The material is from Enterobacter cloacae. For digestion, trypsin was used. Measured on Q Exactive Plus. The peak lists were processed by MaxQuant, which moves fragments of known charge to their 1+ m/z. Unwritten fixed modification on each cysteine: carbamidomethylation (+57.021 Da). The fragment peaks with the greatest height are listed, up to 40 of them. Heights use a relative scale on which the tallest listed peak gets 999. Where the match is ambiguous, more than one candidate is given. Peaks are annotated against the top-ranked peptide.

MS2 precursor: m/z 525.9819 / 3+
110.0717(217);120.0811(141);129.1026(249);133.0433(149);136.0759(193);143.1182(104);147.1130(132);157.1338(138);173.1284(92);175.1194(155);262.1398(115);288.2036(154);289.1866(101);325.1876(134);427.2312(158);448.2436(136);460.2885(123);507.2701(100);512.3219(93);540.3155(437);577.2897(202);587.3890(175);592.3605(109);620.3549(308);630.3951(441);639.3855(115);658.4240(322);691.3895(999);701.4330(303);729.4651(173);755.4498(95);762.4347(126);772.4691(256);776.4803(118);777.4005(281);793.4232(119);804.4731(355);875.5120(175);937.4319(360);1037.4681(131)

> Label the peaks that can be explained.
147.1130 = y1+ +K, 289.1866 = y3+ +AA, 460.2885 = y4+ +K(+43.01), 630.3951 = y6+ +GI, 701.4330 = y7+ +A, 772.4691 = y8+ +A, 507.2701 = b5+, 620.3549 = b6+ +L, 691.3895 = b7+ +A, 804.4731 = b8+ +I, 875.5120 = b9+ +A, 129.1026 = y1-H2O+, 755.4498 = y8-NH3+, 157.1338 = a2+, 592.3605 = a6+, 776.4803 = a8+, 110.0717 = immonium H

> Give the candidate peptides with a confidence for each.
- AIQHGLAIAAGIK(+43.01)AAK: fairly confident

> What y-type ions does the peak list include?
y1, y3, y4, y6, y7 and y8.

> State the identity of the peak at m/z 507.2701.
It is b5+ at m/z 507.2701: the first 5 residues (AIQHG), charge 1+.

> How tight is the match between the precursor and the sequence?
That is an error of -1.1 ppm, since the calculated m/z is 525.9825.

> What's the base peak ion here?
The peak at m/z 691.3895 is the ion b7+, which here means the first 7 residues (AIQHGLA), charge 1+.